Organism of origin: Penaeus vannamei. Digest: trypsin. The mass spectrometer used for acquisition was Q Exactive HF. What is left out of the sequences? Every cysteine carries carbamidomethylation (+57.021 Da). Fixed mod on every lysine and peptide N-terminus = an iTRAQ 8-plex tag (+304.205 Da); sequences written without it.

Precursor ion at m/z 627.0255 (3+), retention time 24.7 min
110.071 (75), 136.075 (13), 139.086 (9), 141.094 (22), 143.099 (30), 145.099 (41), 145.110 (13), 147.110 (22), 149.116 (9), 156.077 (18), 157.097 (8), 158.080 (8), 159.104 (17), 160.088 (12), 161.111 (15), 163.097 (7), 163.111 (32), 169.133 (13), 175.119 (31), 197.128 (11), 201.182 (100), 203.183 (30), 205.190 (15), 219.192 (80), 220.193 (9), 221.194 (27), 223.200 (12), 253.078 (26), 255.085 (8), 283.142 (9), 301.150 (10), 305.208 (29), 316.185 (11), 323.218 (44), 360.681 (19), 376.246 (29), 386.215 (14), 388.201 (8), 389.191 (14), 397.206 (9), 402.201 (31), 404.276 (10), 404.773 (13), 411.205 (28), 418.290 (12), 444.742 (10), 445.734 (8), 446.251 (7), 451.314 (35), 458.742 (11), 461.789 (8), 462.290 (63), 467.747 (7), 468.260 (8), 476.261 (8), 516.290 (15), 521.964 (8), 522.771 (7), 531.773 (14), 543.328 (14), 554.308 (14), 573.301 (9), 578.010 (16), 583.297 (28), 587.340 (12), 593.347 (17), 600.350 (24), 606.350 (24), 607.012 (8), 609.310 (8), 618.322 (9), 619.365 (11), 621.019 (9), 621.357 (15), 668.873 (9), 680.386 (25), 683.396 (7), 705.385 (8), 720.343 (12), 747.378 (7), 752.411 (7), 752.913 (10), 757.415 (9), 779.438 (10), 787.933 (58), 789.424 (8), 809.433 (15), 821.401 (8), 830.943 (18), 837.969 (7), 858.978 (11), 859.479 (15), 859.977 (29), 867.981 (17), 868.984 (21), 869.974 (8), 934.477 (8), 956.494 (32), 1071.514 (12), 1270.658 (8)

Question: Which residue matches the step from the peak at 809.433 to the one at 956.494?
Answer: The gap is 147.061, which matches phenylalanine (F), residue mass 147.068.

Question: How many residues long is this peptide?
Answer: It has 11 residues.

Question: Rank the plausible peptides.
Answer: {"AKDFEHARPVT": "confident, 99%"}

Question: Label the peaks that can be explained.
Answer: 316.185 (y_3+), 543.328 (y_5+), 680.386 (y_6+), 809.433 (y_7+), 956.494 (y_8+), 1071.514 (y_9+), 752.411 (y_10++), 376.246 (b_1+), 404.773 (b_2++), 462.290 (b_3++), 600.350 (b_5++), 668.873 (b_6++), 621.019 (precursor-H2O+++), 621.357 (precursor-NH3+++), 110.071 (imm H), 752.913 (y_10++ M+1)

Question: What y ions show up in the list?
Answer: y3, y5, y6, y7, y8, y9 and y10.

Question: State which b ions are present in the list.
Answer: b1, b2, b3, b5 and b6.